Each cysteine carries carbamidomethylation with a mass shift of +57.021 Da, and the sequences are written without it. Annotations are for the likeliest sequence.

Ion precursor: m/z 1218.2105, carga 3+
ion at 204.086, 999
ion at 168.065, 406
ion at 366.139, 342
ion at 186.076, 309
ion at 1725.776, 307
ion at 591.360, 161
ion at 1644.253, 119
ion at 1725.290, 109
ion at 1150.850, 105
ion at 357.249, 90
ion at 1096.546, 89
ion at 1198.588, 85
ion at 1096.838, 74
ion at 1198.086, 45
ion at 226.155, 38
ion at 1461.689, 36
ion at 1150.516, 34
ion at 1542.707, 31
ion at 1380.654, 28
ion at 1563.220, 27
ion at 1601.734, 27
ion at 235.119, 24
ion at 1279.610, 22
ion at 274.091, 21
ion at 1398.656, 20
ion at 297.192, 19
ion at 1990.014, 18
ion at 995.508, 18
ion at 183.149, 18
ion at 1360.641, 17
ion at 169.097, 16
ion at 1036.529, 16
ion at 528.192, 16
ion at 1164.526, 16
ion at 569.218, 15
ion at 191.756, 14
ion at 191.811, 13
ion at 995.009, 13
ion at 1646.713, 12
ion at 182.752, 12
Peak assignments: y3 at 357.249 | y5 at 591.360 | b2 at 169.097 | b3 at 297.192 | b13 at 1398.656 | b13-H2O at 1380.654 | oxonium HexNAc-2H2O at 168.065 | oxonium HexNAc-H2O at 186.076 | oxonium HexNAc at 204.086 | oxonium HexHexNAc at 366.139 | oxonium Hex2HexNAc at 528.192 | Y0++ at 995.009 | Y1++ at 1096.546 | Y2++ at 1198.086 | int. PK at 226.155 | int. PH at 235.119 | Y0++ isotope at 995.508 | Y2++ isotope at 1198.588
Candidate sequences:
- APKPVEMVEN(+1663.61)STDPHPIK | 90%
Formula: C151H246N28O73S; Calculated mass: 3651.6119 Da; Matched intensity: 72%; Bond coverage: 4 of 17; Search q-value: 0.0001; Order not shown by the fragments: A1-P2, P4-D13, P14-H15, P16-K18

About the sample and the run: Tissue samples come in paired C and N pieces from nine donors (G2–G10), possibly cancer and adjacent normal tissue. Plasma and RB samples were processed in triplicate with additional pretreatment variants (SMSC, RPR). Digest: trypsin. MS2 fragmentation method: HCD.